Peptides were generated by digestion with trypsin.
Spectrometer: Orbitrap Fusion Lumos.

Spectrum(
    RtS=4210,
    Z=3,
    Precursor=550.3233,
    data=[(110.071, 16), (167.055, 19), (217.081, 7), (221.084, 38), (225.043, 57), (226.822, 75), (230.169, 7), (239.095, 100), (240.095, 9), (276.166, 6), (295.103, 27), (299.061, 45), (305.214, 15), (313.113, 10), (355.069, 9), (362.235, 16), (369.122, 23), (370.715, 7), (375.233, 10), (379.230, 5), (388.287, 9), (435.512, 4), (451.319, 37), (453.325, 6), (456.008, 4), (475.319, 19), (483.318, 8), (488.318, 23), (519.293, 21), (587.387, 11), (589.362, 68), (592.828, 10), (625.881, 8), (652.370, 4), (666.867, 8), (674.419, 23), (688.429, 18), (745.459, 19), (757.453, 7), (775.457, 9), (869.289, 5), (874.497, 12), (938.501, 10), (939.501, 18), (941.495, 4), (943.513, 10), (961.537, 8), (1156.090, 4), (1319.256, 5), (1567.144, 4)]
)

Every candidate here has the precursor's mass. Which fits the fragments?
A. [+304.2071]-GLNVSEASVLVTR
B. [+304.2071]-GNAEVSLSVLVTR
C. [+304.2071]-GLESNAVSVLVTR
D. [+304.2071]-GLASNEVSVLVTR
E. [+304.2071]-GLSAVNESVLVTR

A: [+304.2071]-GLNVSEASVLVTR.

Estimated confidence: 0.99
Identified fragments: 589.362: b3, 674.419: y6, 488.318: y4, 475.319: b2, 745.459: y7, 688.429: b4, 362.235: b1, 305.214: whole tag, 874.497: y8, 587.387: y5, 375.233: y3, 943.513: y9-H2O, 775.457: b5, 961.537: y9, 757.453: b5-H2O, 276.166: y2